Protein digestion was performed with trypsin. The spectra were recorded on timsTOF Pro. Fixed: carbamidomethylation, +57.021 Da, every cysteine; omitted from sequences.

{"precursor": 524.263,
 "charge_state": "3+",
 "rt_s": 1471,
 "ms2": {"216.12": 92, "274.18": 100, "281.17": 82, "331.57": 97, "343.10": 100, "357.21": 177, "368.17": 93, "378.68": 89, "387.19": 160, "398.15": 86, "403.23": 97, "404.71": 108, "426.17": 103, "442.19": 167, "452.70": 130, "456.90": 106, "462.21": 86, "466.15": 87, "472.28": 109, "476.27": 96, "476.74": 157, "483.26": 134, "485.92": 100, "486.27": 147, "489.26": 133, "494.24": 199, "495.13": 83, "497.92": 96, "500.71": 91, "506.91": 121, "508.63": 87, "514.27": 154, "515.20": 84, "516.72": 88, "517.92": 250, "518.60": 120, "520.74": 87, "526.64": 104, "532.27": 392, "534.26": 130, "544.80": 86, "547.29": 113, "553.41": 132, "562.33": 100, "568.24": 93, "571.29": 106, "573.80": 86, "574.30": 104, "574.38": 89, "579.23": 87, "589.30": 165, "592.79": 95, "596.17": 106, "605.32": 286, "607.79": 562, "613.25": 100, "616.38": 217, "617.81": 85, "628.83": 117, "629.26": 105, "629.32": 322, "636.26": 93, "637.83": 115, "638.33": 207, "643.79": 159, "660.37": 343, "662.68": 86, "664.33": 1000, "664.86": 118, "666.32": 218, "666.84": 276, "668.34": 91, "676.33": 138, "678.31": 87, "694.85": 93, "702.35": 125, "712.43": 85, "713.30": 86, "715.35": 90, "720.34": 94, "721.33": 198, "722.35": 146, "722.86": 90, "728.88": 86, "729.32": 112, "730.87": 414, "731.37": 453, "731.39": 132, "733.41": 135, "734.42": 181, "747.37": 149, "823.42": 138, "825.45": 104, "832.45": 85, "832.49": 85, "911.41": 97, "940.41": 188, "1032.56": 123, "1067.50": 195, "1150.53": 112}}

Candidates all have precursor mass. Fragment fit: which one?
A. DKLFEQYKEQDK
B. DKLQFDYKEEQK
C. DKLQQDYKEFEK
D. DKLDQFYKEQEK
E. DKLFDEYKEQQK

Best fit: E
Per candidate, the matched b and y ions number 5 for A, 4 for B, 3 for C, 4 for D and 11 for E.

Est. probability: 99%
Annotated peaks: 403.23 [y3]; 532.27 [y4]; 660.37 [y5]; 823.42 [y6]; 476.74 [y7^2]; 1067.50 [y8]; 534.26 [y8^2]; 607.79 [y9^2]; 664.33 [y10^2]; 485.92 [y11^3]; 357.21 [b3]; 911.41 [b7]; 514.27 [y4-H2O]; 486.27 [b4-H2O]; 1150.53 [b9-H2O]